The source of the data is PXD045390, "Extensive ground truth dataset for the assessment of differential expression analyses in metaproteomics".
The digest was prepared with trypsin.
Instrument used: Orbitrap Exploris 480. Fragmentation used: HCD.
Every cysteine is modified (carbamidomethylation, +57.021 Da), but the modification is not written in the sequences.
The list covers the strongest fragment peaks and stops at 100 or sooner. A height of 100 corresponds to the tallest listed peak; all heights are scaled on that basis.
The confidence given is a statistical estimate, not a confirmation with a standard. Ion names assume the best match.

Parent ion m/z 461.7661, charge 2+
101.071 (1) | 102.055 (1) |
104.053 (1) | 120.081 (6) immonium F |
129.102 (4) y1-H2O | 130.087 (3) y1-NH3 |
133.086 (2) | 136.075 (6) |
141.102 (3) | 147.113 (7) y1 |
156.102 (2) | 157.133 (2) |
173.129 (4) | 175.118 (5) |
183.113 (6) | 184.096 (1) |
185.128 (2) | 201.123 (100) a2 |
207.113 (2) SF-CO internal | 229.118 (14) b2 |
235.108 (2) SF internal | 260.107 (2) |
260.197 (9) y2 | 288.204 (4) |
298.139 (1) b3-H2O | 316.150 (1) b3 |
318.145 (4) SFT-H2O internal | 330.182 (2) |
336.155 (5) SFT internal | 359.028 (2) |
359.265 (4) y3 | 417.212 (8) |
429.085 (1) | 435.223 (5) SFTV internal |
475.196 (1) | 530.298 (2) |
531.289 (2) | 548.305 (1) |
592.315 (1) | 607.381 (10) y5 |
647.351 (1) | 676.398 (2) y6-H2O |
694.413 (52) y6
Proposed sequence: DLSFTVLK, probability 0.45; DISFTVLK, probability 0.45
Precursor neutral mass: 921.518 Da